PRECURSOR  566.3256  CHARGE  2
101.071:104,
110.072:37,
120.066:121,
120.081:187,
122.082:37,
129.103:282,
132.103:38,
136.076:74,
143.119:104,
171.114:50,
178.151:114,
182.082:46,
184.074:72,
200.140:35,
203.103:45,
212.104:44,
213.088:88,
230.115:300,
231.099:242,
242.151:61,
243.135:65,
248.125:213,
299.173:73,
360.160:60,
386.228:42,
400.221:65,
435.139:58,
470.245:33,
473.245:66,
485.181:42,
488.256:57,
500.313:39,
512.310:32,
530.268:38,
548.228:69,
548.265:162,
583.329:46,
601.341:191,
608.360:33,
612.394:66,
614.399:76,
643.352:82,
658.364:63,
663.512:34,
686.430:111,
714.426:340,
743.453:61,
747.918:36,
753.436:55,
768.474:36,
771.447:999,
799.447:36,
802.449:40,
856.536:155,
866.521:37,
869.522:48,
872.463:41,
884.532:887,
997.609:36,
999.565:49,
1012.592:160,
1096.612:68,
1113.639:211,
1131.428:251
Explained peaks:
- y1 +T, 120.066
- y2 +Q, 248.125
- b4, 488.256
- b5 +L, 601.341
- b6 +I, 714.426
- b7 +G, 771.447
- b7++, 386.228
- b8 +I, 884.532
- b9 +Q, 1012.592
- y2-H2O, 230.115
- y2-NH3, 231.099
- y4-H2O, 400.221
- y8-H2O, 872.463
- b4-H2O, 470.245
- b5-H2O, 583.329
- b7-H2O, 753.436
- b8-H2O, 866.521
- a6, 686.430
- a7, 743.453
- a8, 856.536
- internal IG-CO, 143.119
- internal IG, 171.114
- internal IQ, 242.151
- internal GIQ, 299.173
- internal IMD, 360.160
- internal IMDL, 473.245
- Q immonium, 101.071
Proposed peptide: KIMDLIGIQT (confident, 99%)
Molecular formula: C50H90N12O15S
Calculated monoisotopic mass: 1130.6369 Da
Precursor mass error: -0.3 ppm
Share of listed intensity explained: 63%
Backbone bonds with an ion: 6 of 9
Observed mass: 1130.637 Da
Order not fixed by the main ion series: K1-D4

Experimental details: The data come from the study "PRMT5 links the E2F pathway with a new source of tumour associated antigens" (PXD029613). Sample source (organism): Homo sapiens. No protease was used to prepare these peptides. Note that the instrument was Orbitrap Fusion Lumos.